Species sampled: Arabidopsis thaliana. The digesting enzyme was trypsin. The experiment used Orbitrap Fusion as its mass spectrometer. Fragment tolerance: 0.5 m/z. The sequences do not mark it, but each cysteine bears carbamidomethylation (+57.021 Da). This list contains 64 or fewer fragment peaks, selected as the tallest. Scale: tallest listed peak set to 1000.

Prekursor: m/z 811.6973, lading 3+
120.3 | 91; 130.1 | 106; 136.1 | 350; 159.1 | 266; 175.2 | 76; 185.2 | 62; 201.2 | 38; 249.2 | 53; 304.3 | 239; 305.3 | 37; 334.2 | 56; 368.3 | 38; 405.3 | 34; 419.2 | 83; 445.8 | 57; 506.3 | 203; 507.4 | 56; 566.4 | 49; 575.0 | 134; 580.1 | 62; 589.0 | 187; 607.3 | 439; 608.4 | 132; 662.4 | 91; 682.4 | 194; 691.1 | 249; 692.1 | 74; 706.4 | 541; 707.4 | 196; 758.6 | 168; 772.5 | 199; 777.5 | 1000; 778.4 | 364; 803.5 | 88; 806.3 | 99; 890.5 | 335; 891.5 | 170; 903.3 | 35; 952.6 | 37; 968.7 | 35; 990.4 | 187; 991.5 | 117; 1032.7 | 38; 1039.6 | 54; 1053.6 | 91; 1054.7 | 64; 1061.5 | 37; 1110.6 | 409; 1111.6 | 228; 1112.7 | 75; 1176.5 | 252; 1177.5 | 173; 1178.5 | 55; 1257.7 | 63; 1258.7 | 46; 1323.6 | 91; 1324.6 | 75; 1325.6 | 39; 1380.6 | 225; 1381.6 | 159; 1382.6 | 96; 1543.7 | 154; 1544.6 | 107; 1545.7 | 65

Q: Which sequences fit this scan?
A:
  DSWDRESNWFGYIAVTSDER	confident, 99%

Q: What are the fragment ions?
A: 120.3 immonium F, 136.1 immonium Y, 159.1 immonium W, 175.2 y1, 185.2 b2-H2O, 304.3 y2, 419.2 y3, 445.8 y8 2+, 506.3 y4, 507.4 y4 M+1, 589.0 b9 2+, 607.3 y5, 608.4 y5 M+1, 662.4 b10 2+, 691.1 b11 2+, 706.4 y6, 707.4 y6 M+1, 772.5 b12 2+, 777.5 y7, 778.4 y7 M+1, 890.5 y8, 891.5 y8 M+1, 990.4 b8, 991.5 b8 M+1, 1053.6 y9, 1054.7 y9 M+1, 1110.6 y10, 1111.6 y10 M+1, 1176.5 b9, 1177.5 b9 M+1, 1257.7 y11, 1258.7 y11 M+1, 1323.6 b10, 1324.6 b10 M+1, 1380.6 b11, 1381.6 b11 M+1, 1543.7 b12, 1544.6 b12 M+1

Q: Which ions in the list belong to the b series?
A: b8, b9, b10, b11 and b12.

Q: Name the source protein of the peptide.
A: Phospholipase A1-IIdelta (At2g42690, Q9SJI7), residues 103 to 122; number of other genes with the same peptide: 1.